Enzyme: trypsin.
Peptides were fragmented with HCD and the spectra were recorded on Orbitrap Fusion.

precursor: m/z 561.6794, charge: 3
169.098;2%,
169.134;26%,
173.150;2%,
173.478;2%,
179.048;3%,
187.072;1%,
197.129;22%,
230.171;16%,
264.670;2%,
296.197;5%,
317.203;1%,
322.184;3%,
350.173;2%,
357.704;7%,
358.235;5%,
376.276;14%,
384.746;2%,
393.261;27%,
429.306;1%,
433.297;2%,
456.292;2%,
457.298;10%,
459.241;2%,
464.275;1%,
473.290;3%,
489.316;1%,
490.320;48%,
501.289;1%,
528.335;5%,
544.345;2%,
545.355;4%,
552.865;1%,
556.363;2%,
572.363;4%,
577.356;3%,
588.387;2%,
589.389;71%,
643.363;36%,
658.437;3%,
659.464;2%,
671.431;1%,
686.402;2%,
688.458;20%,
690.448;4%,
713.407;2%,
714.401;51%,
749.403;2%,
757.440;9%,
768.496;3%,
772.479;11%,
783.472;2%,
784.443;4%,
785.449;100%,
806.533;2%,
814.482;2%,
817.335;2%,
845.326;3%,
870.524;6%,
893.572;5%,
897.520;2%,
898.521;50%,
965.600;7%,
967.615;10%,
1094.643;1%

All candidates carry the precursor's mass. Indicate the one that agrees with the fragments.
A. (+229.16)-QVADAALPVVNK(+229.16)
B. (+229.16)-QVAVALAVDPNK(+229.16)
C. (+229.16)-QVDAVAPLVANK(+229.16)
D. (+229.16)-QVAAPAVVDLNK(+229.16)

Answer: A
Per candidate, the matched b and y ions number 11 for A, 5 for B, 6 for C and 6 for D.

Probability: 0.99
Explained peaks:
589.389 y3
714.401 b5
898.521 b7
490.320 y2
643.363 b4
393.261 y5++
169.134 internal PV-CO
197.129 internal PV
688.458 y4
230.171 whole tag
376.276 y1
457.298 b2
870.524 a7
296.197 internal PVV
528.335 b3
572.363 y3-NH3
473.290 y2-NH3
686.402 a5
384.746 y5-NH3++
671.431 y4-NH3
1094.643 b9
429.306 a2
187.072 internal AD